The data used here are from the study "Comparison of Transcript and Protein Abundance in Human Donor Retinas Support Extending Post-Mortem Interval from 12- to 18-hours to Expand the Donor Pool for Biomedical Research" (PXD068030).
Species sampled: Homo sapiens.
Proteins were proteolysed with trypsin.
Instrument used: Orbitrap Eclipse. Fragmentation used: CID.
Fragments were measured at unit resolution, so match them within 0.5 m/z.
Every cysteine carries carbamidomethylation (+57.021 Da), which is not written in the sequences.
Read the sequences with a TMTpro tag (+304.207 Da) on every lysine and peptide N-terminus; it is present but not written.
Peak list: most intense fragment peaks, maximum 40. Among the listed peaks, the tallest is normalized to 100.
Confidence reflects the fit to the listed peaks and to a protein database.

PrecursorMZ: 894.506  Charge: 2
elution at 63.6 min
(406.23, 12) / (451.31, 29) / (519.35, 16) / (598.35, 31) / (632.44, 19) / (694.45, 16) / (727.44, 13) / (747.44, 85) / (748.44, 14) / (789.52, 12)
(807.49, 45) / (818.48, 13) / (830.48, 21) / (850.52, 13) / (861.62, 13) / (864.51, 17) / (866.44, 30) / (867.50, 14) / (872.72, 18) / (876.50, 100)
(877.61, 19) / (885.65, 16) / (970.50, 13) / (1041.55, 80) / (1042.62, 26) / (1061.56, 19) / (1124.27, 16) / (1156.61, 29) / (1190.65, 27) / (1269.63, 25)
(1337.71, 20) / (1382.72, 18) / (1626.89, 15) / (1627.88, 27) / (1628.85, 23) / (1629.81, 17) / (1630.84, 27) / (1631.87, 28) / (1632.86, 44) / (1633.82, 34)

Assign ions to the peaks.
451.31 [y1 +K] | 598.35 [y2 +F] | 727.44 [y3 +E] | 970.50 [y5 +NE] | 1041.55 [y6 +A] | 1156.61 [y7 +D] | 1269.63 [y8 +L] | 1382.72 [y9 +I] | 406.23 [b1 +T] | 519.35 [b2 +I] | 632.44 [b3 +L] | 747.44 [b4 +D] | 818.48 [b5 +A] | 1061.56 [b7 +NE] | 1190.65 [b8 +E] | 1337.71 [b9 +F] | 885.65 [p-H2O²⁺] | 748.44 [b4+i] | 1042.62 [y6+i]

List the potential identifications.
TILDANEEFK (confidence 0.99)

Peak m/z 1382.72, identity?
m/z 1382.72 corresponds to y9, i.e. the last 9 residues (ILDANEEFK), charge 1+.

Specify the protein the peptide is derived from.
Vesicle transport protein SEC20 (BNIP1, Q12981), residues 169 to 178.